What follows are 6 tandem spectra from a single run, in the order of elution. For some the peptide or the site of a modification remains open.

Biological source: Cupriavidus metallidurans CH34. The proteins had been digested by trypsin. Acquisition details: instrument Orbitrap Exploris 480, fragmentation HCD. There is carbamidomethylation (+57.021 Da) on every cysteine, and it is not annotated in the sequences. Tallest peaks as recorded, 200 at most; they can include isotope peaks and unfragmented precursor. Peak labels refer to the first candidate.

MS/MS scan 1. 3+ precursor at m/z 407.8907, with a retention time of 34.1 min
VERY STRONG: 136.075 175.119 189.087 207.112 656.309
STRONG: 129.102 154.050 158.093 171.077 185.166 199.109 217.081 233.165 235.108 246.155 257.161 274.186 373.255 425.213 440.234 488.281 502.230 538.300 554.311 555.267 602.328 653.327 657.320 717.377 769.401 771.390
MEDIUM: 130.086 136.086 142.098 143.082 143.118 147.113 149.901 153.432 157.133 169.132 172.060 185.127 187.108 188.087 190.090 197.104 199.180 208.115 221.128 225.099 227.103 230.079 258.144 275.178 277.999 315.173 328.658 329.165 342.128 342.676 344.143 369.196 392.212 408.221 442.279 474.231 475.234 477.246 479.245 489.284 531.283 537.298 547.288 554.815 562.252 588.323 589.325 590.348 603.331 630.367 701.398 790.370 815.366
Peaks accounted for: none made
Rank 1: not identified

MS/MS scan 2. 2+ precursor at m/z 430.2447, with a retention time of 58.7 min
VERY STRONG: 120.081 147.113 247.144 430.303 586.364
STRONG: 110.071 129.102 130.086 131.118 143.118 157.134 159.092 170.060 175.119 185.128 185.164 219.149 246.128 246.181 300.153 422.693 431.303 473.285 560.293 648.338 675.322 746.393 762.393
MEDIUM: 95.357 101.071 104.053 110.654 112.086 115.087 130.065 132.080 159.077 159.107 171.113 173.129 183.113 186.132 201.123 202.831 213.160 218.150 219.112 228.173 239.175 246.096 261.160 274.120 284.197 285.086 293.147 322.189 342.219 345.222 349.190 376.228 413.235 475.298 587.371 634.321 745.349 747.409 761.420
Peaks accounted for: 175.119: y1 +R, 345.222: y3 +LG, 473.285: y4 +Q, 586.364: y5 +L, 746.393: y6 +C, 274.120: b2 +LC, 246.128: a2, 101.071: imm(Q), 112.086: imm(R-NH3), 587.371: y5 M+1
Rank 1: LCLQLGR (prob. 80%)

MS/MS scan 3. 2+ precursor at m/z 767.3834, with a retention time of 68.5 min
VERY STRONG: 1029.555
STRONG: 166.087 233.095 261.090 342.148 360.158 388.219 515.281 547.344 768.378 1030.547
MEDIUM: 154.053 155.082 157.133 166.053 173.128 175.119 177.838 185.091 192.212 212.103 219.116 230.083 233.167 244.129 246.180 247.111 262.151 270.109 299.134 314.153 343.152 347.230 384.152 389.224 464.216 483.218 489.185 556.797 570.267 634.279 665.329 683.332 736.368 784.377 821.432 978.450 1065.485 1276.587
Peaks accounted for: none made
Rank 1: no confident match

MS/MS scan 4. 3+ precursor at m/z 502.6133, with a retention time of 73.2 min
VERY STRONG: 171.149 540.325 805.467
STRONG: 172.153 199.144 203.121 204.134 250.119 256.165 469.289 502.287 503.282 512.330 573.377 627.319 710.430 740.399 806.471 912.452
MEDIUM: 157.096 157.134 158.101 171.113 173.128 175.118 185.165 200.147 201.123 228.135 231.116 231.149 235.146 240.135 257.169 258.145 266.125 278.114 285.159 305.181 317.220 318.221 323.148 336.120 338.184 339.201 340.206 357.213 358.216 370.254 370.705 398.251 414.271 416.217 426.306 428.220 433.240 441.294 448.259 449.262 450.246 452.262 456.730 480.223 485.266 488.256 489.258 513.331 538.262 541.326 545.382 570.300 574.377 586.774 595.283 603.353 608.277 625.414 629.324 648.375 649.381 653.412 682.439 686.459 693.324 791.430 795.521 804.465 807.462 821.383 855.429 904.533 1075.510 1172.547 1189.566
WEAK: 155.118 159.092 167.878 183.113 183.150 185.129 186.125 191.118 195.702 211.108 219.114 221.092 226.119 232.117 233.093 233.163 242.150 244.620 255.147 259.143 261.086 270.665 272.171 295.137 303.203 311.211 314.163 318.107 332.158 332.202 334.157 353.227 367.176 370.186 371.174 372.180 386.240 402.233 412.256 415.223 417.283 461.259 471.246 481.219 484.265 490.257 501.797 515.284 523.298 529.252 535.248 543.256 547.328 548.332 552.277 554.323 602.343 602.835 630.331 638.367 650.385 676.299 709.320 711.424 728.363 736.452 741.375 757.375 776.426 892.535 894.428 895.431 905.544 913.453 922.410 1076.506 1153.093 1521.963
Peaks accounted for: none made
Rank 1: unassigned
Part of the spectrum fits: VVGVTVMIGK [z=2] - 199.144: b2, 204.134: y2, 256.165: b3, 317.220: y3, 448.259: y4, 547.328: y5, 648.375: y6, 804.465: y8

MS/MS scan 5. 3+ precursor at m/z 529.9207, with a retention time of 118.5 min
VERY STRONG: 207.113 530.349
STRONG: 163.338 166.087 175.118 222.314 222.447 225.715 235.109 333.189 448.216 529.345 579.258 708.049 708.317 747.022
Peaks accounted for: 175.118: y1 +R, 333.189: y3 +AS, 448.216: y4 +D, 579.258: y5 +M, 235.109: b2 +SF, 207.113: a2
Rank 1: SFIDSLAFQMDASR (prob. 90%)
Chemical formula: C69H106N18O23S
Stretches of unproven order: S1-F2, I3-Q9, A12-S13

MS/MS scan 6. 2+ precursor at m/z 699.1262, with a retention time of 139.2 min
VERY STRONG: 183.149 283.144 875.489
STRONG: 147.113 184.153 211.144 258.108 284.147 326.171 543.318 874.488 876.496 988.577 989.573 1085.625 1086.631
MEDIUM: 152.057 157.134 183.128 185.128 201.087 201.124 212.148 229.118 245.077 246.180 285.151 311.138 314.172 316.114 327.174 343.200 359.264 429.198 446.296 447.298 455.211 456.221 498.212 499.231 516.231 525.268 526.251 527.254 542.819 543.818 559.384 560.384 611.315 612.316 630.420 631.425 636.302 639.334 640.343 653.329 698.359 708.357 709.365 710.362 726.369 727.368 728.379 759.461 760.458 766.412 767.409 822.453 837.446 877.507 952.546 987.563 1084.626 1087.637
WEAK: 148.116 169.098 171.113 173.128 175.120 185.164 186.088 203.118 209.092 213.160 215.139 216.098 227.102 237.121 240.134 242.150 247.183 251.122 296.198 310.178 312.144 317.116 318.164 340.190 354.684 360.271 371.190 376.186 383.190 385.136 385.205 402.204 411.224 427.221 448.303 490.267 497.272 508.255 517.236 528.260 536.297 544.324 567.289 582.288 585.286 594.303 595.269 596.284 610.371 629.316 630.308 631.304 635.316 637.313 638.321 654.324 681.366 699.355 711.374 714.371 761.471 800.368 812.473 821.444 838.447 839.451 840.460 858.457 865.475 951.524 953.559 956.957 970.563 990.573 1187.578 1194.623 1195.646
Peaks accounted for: none made
Rank 1: none found
Part of the spectrum fits: FYPIDEALSLVK [z=2] - 147.113: y1, 246.180: y2, 311.138: b2, 359.264: y3, 446.296: y4, 559.384: y5, 630.420: y6, 636.302: b5, 759.461: y7, 874.488: y8, 1084.626: y10